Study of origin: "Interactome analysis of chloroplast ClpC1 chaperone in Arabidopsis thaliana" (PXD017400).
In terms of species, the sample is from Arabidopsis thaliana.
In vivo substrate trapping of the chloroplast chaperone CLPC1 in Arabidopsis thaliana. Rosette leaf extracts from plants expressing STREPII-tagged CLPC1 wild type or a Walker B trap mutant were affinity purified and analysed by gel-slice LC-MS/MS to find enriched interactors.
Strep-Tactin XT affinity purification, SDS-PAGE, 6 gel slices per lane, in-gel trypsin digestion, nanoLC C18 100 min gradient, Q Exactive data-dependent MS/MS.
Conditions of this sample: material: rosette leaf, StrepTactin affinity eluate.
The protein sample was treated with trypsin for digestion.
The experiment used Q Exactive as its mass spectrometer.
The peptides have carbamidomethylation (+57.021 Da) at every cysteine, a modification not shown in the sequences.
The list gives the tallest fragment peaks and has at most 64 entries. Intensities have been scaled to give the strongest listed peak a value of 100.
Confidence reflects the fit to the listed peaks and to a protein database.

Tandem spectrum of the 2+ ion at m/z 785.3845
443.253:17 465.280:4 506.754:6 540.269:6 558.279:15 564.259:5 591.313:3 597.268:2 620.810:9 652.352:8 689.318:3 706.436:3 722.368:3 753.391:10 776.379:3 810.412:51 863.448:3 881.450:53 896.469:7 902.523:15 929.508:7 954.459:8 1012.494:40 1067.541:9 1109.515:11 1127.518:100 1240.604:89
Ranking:
1) (+27.99)-STILDMAGTFSDKR	50%
2) S(+27.99)TILDMAGTFSDKR	20%
3) ST(+27.99)ILDMAGTFSDKR	15%
Same sequence; the site is what is uncertain.
Source protein: (thale cress) hypothetical protein (At3g29240, A0A384KBC8); Taxon: Arabidopsis thaliana; Precursor neutral mass: 1568.754 Da
Fragment matches (best match):
| m/z | ion |
|---|---|
| 1127.518 | y10 |
| 1240.604 | y11 |
| 881.450 | y8 |
| 810.412 | y7 |
| 1012.494 | y9 |
| 443.253 | b4 |
| 558.279 | b5 |
| 1109.515 | y10-H2O |
| 753.391 | y6 |
| 620.810 | y11^2 |
| 652.352 | y5 |
| 506.754 | y9^2 |
| 540.269 | b5-H2O |
| 564.259 | y10^2 |
| 863.448 | y8-H2O |
| 689.318 | b6 |
| 776.379 | prec-H2O^2 |